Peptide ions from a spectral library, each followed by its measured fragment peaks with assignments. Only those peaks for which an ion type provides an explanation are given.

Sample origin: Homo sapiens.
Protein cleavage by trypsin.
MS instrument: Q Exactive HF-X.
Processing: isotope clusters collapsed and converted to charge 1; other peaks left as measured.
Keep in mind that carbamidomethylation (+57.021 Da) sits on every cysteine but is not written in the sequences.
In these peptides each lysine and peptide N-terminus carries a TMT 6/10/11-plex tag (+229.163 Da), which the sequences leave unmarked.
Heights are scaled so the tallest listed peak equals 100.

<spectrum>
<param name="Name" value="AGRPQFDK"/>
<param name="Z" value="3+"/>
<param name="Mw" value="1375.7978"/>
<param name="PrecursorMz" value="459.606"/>
<mass>1376.806 230.170 376.275 497.304 1001.535 491.303 638.372 120.081 863.482 514.330 112.087 749.404 722.415 301.207 358.228 594.356 273.212</mass>
<I>100 73 53 37 22 21 18 17 14 9 9 8 5 5 4 4 4</I>
<label>"precursor" "intact tag" "y1" "b3-NH3" "b7" "y2" "y3" "immonium F" "y5" "b3" "immonium R-NH3" "y4-NH3" "b5-NH3" "b1" "b2" "b4-NH3" "a1"</label>
</spectrum>
Chance of being right: 0.99

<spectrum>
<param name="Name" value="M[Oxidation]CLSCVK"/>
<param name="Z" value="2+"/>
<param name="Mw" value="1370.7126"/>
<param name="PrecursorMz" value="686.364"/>
<mass>230.170 376.276 722.409 475.345 635.376 879.372 519.226 835.493 133.043 537.237 632.311 719.342 996.452 650.320 897.383</mass>
<I>100 40 19 11 9 8 8 7 5 5 5 4 4 4 3</I>
<label>"intact tag" "y1" "y4" "y2" "y3" "b5-H2O" "b2-H2O" "y5" "immonium C(cam)" "b2" "b3-H2O" "b4-H2O" "b6" "b3" "b5"</label>
</spectrum>
Chance of being right: 0.99

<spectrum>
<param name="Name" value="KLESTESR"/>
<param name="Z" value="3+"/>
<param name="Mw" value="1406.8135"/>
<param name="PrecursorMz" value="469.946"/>
<mass>175.119 230.170 262.151 559.434 1146.678 587.429 1233.703 829.555 158.092 1118.683 112.087 801.560 989.641 1017.636 916.586 579.274</mass>
<I>100 53 40 36 33 29 25 23 19 15 12 12 10 9 8 7</I>
<label>"y1" "intact tag" "y2" "a1" "b6" "b1" "b7" "b3" "y1-NH3" "a6" "immonium R-NH3" "a3" "a5" "b5" "b4" "y5"</label>
</spectrum>
Chance of being right: 0.99

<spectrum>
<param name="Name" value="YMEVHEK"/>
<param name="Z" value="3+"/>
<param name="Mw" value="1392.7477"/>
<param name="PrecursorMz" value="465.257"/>
<mass>110.071 653.316 505.318 642.376 376.275 230.170 524.273 393.233 625.321 752.385 724.389 487.307 136.076 102.055 365.238 267.108 237.134 496.278 239.114 741.445 104.053 249.098</mass>
<I>100 68 54 41 39 38 23 20 18 9 7 6 6 6 5 5 4 3 3 3 3 2</I>
<label>"immonium H" "b3" "y2" "y3" "y1" "intact tag" "b2" "b1" "a3" "b4" "a4" "y2-H2O" "immonium Y" "immonium E" "a1" "int HE" "int VH" "a2" "int HE-CO" "y4" "immonium M" "int HE-H2O"</label>
</spectrum>
Chance of being right: 0.99

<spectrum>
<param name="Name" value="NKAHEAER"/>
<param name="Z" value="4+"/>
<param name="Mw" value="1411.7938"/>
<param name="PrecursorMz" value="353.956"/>
<mass>110.071 175.119 744.513 772.508 701.471 230.170 504.242 673.476 881.572 375.198 909.567 102.055 158.092 286.151 344.213 641.300 304.162 112.087 486.231 1412.800 183.077 173.092 201.087 287.135 157.109</mass>
<I>100 70 59 53 49 37 36 31 23 21 14 13 12 9 8 8 7 6 6 5 4 3 3 3 3</I>
<label>"immonium H" "y1" "a3" "b3" "b2" "intact tag" "y4" "a2" "a4" "y3" "b4" "immonium E" "y1-NH3" "y2-H2O" "b1" "y5" "y2" "immonium R-NH3" "y4-H2O" "precursor" "int EA-H2O" "int EA-CO" "int EA" "y2-NH3" "y1-H2O"</label>
</spectrum>
Chance of being right: 0.99